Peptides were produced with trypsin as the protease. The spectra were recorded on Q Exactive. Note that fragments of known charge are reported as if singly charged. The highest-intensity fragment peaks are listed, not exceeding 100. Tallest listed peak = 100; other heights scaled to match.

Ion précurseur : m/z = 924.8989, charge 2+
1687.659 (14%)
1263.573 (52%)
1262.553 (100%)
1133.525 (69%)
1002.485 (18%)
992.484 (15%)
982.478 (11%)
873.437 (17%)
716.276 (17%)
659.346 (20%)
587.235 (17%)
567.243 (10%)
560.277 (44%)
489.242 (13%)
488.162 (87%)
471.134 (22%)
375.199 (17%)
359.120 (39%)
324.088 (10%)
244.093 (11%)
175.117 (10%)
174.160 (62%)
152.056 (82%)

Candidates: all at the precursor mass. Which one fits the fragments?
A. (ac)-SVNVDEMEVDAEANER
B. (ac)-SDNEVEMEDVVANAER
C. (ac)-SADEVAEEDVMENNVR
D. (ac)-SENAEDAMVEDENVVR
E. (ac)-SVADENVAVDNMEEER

(ac)-SDNEVEMEDVVANAER (B). Looking at matched b and y ions, we get 2 for A, 12 for B, 1 for C, 1 for D and 1 for E.

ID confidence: firm
Marked peaks: 488.162: b4; 1133.525: y10; 560.277: y5; 359.120: b3; 471.134: b4-NH3; 659.346: y6; 1002.485: y9; 873.437: y8; 375.199: y3; 587.235: b5; 716.276: b6; 489.242: y4; 244.093: int NE; 175.117: y1